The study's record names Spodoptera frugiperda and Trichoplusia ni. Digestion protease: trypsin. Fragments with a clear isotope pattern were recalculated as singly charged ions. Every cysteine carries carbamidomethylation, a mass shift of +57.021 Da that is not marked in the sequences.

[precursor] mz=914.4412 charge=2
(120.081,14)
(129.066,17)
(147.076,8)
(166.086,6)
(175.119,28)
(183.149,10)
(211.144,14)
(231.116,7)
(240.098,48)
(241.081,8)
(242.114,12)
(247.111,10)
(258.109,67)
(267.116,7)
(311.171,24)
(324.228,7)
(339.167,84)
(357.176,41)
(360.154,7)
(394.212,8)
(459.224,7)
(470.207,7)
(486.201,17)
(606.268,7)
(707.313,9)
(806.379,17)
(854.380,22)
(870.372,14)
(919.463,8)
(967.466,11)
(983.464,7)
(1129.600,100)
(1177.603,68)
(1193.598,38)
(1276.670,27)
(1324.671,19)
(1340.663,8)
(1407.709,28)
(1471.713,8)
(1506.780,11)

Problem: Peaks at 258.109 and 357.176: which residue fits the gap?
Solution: The separation is 99.067, consistent with valine (V) at residue mass 99.068.

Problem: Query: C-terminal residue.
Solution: R, arginine.

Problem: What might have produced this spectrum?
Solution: EQVM(ox)FPLIFTGMQDR, confident

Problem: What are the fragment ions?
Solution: 120.081: imm F; 175.119: y1; 183.149: internal PL-CO; 211.144: internal PL; 240.098: b2-H2O; 241.081: b2-NH3; 247.111: internal VM(ox); 258.109: b2; 324.228: internal PLI; 339.167: b3-H2O; 357.176: b3; 486.201: b4-H2O; 606.268: y5; 707.313: y6; 854.380: y7; 967.466: y8; 1177.603: y10; 1324.671: y11; 1407.709: y12-CH4SO; 1471.713: y12; 1506.780: y13-CH4SO